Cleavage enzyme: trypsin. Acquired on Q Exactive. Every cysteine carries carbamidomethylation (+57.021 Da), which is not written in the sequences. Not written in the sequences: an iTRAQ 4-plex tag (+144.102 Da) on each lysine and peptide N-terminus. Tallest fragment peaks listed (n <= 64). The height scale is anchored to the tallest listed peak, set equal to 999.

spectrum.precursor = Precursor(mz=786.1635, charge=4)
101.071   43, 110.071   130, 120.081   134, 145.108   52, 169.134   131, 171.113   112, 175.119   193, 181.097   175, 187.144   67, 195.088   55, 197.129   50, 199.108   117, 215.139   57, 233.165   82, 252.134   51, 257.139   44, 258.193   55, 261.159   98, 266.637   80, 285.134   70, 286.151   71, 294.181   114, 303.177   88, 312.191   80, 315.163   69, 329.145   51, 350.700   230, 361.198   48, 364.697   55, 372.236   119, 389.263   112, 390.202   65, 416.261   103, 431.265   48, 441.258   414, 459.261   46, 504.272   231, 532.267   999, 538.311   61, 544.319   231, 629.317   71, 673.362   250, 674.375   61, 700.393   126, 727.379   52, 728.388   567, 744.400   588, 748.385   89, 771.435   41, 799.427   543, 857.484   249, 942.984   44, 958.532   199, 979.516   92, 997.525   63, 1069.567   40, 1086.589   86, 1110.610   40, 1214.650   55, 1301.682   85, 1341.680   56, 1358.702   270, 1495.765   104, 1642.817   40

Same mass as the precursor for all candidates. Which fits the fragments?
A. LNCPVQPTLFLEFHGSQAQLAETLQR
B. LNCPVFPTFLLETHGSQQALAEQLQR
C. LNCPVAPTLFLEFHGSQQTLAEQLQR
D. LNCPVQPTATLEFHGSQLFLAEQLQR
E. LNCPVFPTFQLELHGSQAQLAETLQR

Answer: C
b and y ions matched to peaks: 10 for A, 13 for B, 24 for C, 12 for D and 10 for E.

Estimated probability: 99%
Explained peaks:
imm Q: 101.071
imm H: 110.071
imm F: 120.081
cleaved tag: 145.108
int(PV-CO): 169.134
int(VA): 171.113
y1: 175.119
int(PT-H2O): 181.097
int(TL-CO): 187.144
int(HG): 195.088
int(PV): 197.129
int(PT): 199.108
int(TL): 215.139
int(LF-CO): 233.165
int(FH-CO): 257.139
b1: 258.193
int(LF): 261.159
int(FH): 285.134
y2-NH3: 286.151
int(PTL-H2O): 294.181
y2: 303.177
int(PTL): 312.191
int(AEQ): 329.145
b2: 372.236
int(FLE): 390.202
y3: 416.261
int(PTLF): 459.261
a3: 504.272
b3: 532.267
y4: 544.319
b4: 629.317
y5: 673.362
a5: 700.393
y6-NH3: 727.379
b5: 728.388
y6: 744.400
y13 2+: 748.385
a6: 771.435
b6: 799.427
y7: 857.484
y16 2+: 942.984
y8: 958.532
b8-H2O: 979.516
b8: 997.525
y9-NH3: 1069.567
y9: 1086.589
b9: 1110.610
y10: 1214.650
y11: 1301.682
y12-NH3: 1341.680
y12: 1358.702
y13: 1495.765
y14: 1642.817